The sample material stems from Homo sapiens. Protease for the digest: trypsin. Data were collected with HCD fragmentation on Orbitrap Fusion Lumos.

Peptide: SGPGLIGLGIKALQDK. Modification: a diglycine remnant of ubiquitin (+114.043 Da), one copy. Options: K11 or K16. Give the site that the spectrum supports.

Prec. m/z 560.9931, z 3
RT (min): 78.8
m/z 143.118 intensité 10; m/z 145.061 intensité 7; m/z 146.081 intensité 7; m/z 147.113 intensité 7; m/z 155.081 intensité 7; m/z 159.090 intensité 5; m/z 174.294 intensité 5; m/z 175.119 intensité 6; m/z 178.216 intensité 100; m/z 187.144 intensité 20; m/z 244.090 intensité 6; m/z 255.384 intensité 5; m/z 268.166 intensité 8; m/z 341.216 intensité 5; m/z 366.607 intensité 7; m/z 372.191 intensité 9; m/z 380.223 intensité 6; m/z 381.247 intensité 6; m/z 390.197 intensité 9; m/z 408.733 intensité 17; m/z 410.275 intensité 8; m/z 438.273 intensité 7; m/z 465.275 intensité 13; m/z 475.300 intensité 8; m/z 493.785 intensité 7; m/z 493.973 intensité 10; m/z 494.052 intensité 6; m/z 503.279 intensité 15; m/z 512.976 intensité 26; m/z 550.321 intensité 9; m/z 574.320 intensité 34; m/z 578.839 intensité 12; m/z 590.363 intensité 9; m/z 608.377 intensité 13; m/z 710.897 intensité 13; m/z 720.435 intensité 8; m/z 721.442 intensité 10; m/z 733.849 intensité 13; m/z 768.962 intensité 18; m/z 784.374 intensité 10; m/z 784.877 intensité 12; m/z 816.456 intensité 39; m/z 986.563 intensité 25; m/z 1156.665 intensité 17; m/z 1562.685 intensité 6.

The modification is located at K11, i.e. SGPGLIGLGIK[+114.0429]ALQDK. Supporting ion data: y3 at 390.197, y4 at 503.279 and y5 at 574.320. Fit: K11, not K16.

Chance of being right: 99%
Explained peaks: 147.113 y1 | 390.197 y3 | 503.279 y4 | 574.320 y5 | 816.456 y6 | 408.733 y6(2+) | 465.275 y7(2+) | 986.563 y8 | 493.785 y8(2+) | 550.321 y9(2+) | 1156.665 y10 | 578.839 y10(2+) | 720.435 y13(2+) | 768.962 y14(2+) | 512.976 y14(3+) | 145.061 b2 | 372.191 y3-18 | 155.081 internal-GP | 244.090 internal-QD | 268.166 internal-PGL | 341.216 internal-GLIG | 381.247 internal-PGLI | 438.273 internal-PGLIG